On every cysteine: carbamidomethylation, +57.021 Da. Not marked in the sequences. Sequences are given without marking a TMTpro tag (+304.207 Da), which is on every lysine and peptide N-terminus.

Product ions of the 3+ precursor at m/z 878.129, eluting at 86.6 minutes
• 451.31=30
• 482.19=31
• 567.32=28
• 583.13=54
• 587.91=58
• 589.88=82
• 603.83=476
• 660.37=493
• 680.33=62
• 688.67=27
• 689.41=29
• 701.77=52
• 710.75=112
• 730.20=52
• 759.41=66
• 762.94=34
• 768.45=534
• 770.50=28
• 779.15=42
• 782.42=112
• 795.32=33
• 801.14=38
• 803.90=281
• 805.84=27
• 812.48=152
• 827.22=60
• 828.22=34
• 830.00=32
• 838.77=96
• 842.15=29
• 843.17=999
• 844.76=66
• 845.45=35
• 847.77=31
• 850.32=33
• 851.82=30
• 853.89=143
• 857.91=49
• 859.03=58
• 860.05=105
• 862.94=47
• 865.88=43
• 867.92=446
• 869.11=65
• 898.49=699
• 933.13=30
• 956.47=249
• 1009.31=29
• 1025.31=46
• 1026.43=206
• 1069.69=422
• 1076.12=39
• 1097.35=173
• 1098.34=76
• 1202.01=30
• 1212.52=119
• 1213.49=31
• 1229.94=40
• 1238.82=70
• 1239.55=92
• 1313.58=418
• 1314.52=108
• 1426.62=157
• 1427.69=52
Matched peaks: y8 at 898.49, b10 2+ at 768.45, b8 2+ at 660.37, b7 2+ at 603.83, b12 2+ at 867.92, b6 at 1069.69, y12 at 1313.58, b11 2+ at 803.90, b5 at 956.47, y9 at 1026.43, y10 at 1097.35, y13 at 1426.62, y11 at 1212.52, b9 2+ at 710.75, y14 2+ at 782.42, y12 iso1 at 1314.52, y15 2+ at 838.77, y10 iso1 at 1098.34, b10-H2O 2+ at 759.41, b3 at 680.33, y13 iso1 at 1427.69, y6 at 730.20, b16 2+ at 1076.12, y11 iso1 at 1213.49, y4 at 482.19, b2 at 567.32
Best hit: VYLFELHITDAQPAFTGSYR
Confidence: almost certain
Other possibilities: none
Molecular formula: C117[13C]7H183N27[15N]2O34
Calculated monoisotopic mass: 2631.3658 Da
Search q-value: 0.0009
Source protein: Myosin-binding protein C, cardiac-type (MYBPC3, Q14896)
Taxon: Homo sapiens
Neutral mass: 2631.365 Da

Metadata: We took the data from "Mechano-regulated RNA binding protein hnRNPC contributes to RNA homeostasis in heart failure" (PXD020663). The material is from Homo sapiens. The digestion used trypsin. Spectra were recorded on Orbitrap Fusion Lumos using CID fragmentation. Fragments were measured at unit resolution, so match them within 0.5 m/z.